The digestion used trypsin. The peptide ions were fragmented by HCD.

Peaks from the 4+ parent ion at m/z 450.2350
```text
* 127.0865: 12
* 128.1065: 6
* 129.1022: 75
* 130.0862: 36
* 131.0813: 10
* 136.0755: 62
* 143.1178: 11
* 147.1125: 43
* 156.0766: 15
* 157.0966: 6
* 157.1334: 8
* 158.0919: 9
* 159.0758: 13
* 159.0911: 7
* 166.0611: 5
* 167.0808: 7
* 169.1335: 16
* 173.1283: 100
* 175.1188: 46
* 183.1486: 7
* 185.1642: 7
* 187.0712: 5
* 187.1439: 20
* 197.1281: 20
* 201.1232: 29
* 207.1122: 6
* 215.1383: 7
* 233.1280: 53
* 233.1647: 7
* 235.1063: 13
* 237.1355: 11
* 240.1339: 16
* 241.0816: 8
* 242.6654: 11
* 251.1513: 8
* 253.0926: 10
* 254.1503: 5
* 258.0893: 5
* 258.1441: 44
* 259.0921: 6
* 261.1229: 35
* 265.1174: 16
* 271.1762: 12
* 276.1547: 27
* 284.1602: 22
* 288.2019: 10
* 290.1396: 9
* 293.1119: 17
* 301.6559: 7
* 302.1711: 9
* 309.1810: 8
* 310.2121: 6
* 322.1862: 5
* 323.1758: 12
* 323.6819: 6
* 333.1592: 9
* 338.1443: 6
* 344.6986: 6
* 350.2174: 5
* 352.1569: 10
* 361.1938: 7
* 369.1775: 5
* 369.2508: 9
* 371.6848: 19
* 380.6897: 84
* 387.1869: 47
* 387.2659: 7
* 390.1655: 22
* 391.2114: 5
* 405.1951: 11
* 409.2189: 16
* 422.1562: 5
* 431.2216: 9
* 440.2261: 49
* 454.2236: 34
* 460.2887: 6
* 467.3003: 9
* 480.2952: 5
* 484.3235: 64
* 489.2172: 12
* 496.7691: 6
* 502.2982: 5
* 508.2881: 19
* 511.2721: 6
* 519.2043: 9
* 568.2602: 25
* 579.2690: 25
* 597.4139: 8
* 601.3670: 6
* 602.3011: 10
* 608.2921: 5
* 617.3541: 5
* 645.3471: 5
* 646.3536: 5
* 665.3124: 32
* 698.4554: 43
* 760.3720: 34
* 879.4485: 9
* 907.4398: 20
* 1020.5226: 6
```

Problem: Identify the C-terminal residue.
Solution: Lysine, K.

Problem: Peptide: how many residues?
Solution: Its length is 15 residues.

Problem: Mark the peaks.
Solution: {"147.1125": "y1+ +K", "276.1547": "y2+ +E", "405.1951": "y3+ +E", "568.2602": "y4+ +Y", "665.3124": "y5+ +P", "333.1592": "y5++", "159.0758": "b2+ +GT", "409.2189": "b4+ +LH", "508.2881": "b5+ +V", "645.3471": "b6+ +H", "323.1758": "b6++", "760.3720": "b7+ +D", "380.6897": "b7++", "907.4398": "b8+ +F", "454.2236": "b8++", "1020.5226": "b9+ +I", "129.1022": "y1-H2O+", "130.0862": "y1-NH3+", "258.1441": "y2-H2O+", "387.1869": "y3-H2O+", "254.1503": "b3-H2O+", "391.2114": "b4-H2O+", "371.6848": "b7-H2O++", "131.0813": "a2+", "480.2952": "a5+", "617.3541": "a6+", "879.4485": "a8+", "350.2174": "internal LHV", "390.1655": "internal PYE", "422.1562": "internal YEE", "489.2172": "internal HVHD", "519.2043": "internal PYEE", "136.0755": "imm. Y"}

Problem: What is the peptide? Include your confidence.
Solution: GTLHVHDFIIPYEEK - 99%

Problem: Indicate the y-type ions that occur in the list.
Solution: y1, y2, y3, y4 and y5.

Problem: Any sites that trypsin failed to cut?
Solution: Missed sites: 0.

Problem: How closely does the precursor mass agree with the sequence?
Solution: The theoretical m/z is 450.2347, which gives an error of +0.6 ppm.

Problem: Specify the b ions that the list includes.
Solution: b2, b4, b5, b6, b7, b8 and b9.